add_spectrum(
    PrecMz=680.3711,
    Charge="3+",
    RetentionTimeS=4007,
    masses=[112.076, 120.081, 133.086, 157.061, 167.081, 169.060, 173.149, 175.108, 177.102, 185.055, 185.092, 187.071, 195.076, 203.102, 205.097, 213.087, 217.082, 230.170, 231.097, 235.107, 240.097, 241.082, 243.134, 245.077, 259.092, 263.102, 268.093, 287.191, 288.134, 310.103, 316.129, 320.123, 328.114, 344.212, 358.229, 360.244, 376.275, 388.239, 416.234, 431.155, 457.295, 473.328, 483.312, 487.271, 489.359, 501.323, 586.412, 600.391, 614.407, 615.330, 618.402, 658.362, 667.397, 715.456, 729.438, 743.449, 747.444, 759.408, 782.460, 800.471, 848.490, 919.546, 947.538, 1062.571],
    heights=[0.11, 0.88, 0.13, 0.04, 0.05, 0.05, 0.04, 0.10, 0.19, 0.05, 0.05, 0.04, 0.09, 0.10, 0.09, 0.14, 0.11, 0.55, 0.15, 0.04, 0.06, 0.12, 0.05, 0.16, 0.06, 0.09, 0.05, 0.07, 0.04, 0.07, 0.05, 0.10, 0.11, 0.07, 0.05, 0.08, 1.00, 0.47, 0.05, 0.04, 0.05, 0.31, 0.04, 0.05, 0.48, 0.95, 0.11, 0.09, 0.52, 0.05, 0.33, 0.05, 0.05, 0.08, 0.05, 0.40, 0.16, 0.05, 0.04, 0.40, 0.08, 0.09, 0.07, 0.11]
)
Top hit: [TMT6plex]-GTIIEGFDETEELK[TMT6plex]
Probability: 0.99
Elemental formula: C85[13C]8H149N17[15N]2O31 | Theoretical neutral mass: 2038.0876 Da | Precursor mass error: +1.9 ppm | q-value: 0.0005 | Source protein: Transmembrane protein (KIW84_061411, A0A9D4W477) | Position in protein: 193-206 | Organism: Pisum sativum
Annotated peaks: 376.275 y1, 489.359 y2, 618.402 y3, 747.444 y4, 848.490 y5, 287.191 b1, 388.239 b2, 501.323 b3, 614.407 b4, 743.449 b5, 800.471 b6, 947.538 b7, 1062.571 b8, 600.391 y3-H2O, 729.438 y4-H2O, 416.234 y5-NH3++, 483.312 b3-H2O, 782.460 b6-H2O, 360.244 a2, 473.328 a3, 586.412 a4, 715.456 a5, 919.546 a7, 169.060 internal EG-H2O, 177.102 internal GF-CO, 187.071 internal EG, 203.102 internal ET-CO, 205.097 internal GF, 213.087 internal ET-H2O, 217.082 internal DE-CO, 231.097 internal ET, 235.107 internal FD-CO, 241.082 internal EE-H2O, 243.134 internal IE, 245.077 internal DE, 259.092 internal EE, 263.102 internal FD, 320.123 internal GFD, 120.081 F immonium, 230.170 tag ion

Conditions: Species: Lathyrus oleraceus subsp. oleraceus. Digested with trypsin. Instrument: Q Exactive; fragmentation: HCD.